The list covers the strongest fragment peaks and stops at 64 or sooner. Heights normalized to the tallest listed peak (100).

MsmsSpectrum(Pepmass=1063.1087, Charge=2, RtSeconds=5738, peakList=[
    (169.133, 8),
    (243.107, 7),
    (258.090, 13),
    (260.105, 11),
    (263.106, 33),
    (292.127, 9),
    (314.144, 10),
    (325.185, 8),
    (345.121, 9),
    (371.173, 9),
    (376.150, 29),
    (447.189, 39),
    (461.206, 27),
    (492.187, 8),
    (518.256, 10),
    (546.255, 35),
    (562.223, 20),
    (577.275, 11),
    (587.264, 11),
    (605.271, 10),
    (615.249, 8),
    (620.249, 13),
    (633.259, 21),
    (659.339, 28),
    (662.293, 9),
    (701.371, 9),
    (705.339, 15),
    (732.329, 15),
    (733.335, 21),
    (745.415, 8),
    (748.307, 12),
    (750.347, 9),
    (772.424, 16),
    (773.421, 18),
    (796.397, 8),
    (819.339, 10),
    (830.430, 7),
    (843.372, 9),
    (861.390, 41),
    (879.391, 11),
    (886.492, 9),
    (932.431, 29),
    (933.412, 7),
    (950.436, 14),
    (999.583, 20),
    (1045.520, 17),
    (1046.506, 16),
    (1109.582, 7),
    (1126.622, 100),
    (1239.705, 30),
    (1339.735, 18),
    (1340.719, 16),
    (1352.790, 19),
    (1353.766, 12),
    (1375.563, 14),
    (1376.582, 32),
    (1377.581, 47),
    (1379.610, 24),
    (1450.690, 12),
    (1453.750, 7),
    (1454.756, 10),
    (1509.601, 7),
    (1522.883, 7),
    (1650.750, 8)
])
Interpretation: KVPYDAVILPGGLTGAQNLAK
Est. probability: 0.60
Competing matches: none in contention
Identified fragments: 1126.622 = y12+, 1239.705 = y13+, 999.583 = b9+, 1352.790 = y14+, 773.421 = b7+, 886.492 = b8+, 1109.582 = y12-NH3+, 1522.883 = y16+

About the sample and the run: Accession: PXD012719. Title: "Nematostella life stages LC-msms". The analysed material came from Nematostella vectensis. The digest was prepared with trypsin. Spectra were acquired by HCD fragmentation; the instrument was Q Exactive.